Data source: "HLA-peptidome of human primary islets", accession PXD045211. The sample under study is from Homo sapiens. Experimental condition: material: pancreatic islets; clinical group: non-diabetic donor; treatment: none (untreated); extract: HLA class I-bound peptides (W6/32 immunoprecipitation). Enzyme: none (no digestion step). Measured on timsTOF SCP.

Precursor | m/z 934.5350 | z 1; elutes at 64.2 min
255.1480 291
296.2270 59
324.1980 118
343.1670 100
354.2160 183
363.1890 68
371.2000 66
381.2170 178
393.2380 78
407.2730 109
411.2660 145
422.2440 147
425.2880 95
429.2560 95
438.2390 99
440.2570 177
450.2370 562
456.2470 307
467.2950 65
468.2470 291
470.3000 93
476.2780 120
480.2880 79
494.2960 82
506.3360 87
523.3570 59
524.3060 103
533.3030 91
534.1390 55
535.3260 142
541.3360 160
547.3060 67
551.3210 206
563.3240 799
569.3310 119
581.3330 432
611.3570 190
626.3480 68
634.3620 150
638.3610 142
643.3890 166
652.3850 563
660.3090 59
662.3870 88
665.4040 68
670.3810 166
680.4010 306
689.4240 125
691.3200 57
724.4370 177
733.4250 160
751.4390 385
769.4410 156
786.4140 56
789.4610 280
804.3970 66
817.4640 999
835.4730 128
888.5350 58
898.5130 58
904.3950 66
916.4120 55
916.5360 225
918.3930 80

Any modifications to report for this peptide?
Yes, the peptide is modified: cyclisation to pyroglutamate on the N-terminus.

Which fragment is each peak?
255.1480  y2 +HV
354.2160  y3 +V
467.2950  y4 +L
611.3570  y6 +GS
724.4370  y7 +L
324.1980  b3 +[Gln->pyro-Glu]-QVL
381.2170  b4 +G
468.2470  b5 +S
581.3330  b6 +L
680.4010  b7 +V
817.4640  b8 +H
450.2370  b5-H2O
563.3240  b6-H2O
662.3870  b7-H2O
440.2570  a5
789.4610  a8
916.5360  precursor-H2O

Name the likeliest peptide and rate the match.
[Gln->pyro-Glu]-QVLGSLVHV 99%
Further peaks fit a co-eluting peptide: ASSPLITVF, charge 1, m/z 934.53; its peaks: b4 343.1670, b5 456.2470, b6 569.3310, b7 670.3810, y6 689.4240, b8 769.4410